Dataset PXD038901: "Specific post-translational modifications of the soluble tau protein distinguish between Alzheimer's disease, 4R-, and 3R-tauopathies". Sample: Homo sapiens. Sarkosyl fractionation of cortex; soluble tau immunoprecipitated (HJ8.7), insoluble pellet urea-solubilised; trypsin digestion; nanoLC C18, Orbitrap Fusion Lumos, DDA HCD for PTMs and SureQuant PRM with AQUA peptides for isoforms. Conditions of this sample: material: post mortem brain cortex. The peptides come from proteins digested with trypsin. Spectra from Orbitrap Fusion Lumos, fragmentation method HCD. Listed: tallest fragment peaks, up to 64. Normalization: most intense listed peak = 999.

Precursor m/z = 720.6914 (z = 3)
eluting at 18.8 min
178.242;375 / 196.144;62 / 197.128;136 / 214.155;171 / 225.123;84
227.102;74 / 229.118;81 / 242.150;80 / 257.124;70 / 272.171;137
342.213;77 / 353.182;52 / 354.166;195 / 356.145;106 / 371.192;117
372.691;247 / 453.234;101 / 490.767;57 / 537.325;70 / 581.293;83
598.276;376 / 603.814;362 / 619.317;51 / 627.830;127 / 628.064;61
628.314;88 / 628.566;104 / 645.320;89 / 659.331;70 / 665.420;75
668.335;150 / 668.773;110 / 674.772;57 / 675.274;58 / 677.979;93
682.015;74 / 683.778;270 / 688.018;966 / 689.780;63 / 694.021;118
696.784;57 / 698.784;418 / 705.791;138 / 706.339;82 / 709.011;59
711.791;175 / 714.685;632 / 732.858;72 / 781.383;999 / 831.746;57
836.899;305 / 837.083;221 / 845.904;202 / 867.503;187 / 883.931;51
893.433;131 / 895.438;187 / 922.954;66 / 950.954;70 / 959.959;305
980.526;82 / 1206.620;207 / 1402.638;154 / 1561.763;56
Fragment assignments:
| m/z | ion |
|---|---|
| 272.171 | y2 |
| 537.325 | y4 |
| 665.420 | y5 |
| 980.526 | y8 |
| 490.767 | y8(2+) |
| 1206.620 | y10 |
| 603.814 | y10(2+) |
| 668.335 | y11(2+) |
| 732.858 | y12(2+) |
| 1561.763 | y13 |
| 781.383 | y13(2+) |
| 845.904 | y14(2+) |
| 895.438 | y15(2+) |
| 959.959 | y16(2+) |
| 242.150 | b2 |
| 371.192 | b3 |
| 659.331 | y11-18(2+) |
| 836.899 | y14-18(2+) |
| 950.954 | y16-18(2+) |
| 225.123 | b2-17 |
| 353.182 | b3-18 |
| 354.166 | b3-17 |
| 453.234 | b4-17 |
| 581.293 | b5-18 |
| 214.155 | a2 |
| 714.685 | p-18(3+) |
| 227.102 | EP internal |
| 229.118 | EV internal |
| 356.145 | EPE internal |
Putative IDs: {"QLEVEPEEPEAEN[Deamidated]KHKPR": "strong"}
PTMs: deamidation on N13; Calculated monoisotopic mass: 2159.0495 Da; Error: +1.3 ppm; Matched intensity: 49%; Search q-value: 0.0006; Residues whose order the peaks leave open: Q1-L2, P9-E10, A11-N13, H15-K16, P17-R18